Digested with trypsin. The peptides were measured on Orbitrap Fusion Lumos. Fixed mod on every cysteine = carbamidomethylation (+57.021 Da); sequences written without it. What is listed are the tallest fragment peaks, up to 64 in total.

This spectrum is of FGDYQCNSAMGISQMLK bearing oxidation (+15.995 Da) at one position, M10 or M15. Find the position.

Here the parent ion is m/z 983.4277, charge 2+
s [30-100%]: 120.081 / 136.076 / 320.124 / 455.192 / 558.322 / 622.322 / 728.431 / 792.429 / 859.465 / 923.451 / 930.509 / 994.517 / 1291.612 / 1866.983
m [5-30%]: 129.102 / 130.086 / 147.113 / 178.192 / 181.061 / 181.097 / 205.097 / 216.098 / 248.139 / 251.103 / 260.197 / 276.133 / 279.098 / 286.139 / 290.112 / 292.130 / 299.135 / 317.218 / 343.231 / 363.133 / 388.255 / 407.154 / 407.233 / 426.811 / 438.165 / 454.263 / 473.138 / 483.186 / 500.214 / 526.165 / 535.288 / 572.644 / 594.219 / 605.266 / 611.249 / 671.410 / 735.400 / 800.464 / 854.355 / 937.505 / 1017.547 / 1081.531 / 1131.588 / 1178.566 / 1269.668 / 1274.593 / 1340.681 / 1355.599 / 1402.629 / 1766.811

The site of modification is M15; the peptide is FGDYQCNSAMGISQM(ox)LK. Modification at M15 explains y3 at 407.233, y5 at 622.322 and y7 at 792.429; modification at M10 does not.

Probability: 0.99
Fragment ions: y1 (147.113), y2 (260.197), y3 (407.233), y4 (535.288), y5 (622.322), y6 (735.400), y7 (792.429), y9 (994.517), y10 (1081.531), y12 (1355.599), b2 (205.097), b3 (320.124), b4 (483.186), b5 (611.249), y1-H2O (129.102), y1-NH3 (130.086), y3-CH4SO (343.231), y5-CH4SO (558.322), y6-CH4SO (671.410), y7-CH4SO (728.431), y8-CH4SO (859.465), y9-CH4SO (930.509), y11-CH4SO (1131.588), y11-NH3 (1178.566), y12-CH4SO (1291.612), b5-NH3 (594.219), a3 (292.130), a4 (455.192), internal SQ (216.098), internal DY-CO (251.103), internal DY (279.098), internal SQM(ox) (363.133), internal DYQ (407.154), imm. F (120.081), imm. Y (136.076)